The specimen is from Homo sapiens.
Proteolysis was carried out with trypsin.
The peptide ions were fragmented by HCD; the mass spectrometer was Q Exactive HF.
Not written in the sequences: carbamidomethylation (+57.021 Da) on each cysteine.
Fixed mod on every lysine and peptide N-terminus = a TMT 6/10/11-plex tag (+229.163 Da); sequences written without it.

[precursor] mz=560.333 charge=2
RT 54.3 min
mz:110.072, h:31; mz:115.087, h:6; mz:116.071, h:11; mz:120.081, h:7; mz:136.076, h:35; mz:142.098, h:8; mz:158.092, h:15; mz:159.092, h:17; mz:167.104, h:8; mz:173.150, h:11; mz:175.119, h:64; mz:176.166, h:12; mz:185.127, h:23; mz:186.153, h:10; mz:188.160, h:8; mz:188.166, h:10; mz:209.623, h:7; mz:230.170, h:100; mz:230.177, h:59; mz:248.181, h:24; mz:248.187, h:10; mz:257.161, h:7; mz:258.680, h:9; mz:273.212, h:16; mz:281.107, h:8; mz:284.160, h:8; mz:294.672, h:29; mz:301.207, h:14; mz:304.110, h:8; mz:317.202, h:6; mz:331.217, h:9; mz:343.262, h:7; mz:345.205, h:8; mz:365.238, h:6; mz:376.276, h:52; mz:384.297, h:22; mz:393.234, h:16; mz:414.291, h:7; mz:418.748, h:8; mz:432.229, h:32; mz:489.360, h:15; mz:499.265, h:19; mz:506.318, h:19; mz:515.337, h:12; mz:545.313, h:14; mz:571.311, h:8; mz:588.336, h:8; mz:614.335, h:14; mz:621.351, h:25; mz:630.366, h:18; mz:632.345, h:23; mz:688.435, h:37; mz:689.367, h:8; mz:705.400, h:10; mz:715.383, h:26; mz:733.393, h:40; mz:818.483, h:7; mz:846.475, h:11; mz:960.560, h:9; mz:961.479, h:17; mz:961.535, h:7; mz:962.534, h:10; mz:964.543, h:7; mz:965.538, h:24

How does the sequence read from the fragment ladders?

With m/z 560.333 and charge 2+, the precursor has a neutral mass of 1118.651 Da.

b series, read from the N-terminus, beginning at a proton (1.007):
b1 317.202: +316.195 = S with the terminal +229.16
b2 432.229: +115.027 = D
b3 545.313: +113.084 = L/I
b4 632.345: +87.032 = S
b5 733.393: +101.048 = T
b6 846.475: +113.082 = L/I
Gap between the last b ion and the whole peptide (MH+, less water): 255.17 = possibly R + V

Reading, N- to C-terminus: SDLSTL{255.17} (unresolved stretches are given as masses). Any L could be I.

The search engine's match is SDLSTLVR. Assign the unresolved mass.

255.17 = VR (calculated 255.170)
Peptide mass: 1118.650 Da (calculated).

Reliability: 0.99
Marked peaks: y1-NH3 158.092 | y1 175.119 | tag ion 230.170 | y2-NH3 257.161 | b1 317.202 | y7-H2O^2 393.234 | b2 432.229 | b3 545.313 | b4-H2O 614.335 | b4 632.345 | y6 688.435 | a5 705.400 | b5-H2O 715.383 | b5 733.393 | a6 818.483 | b6 846.475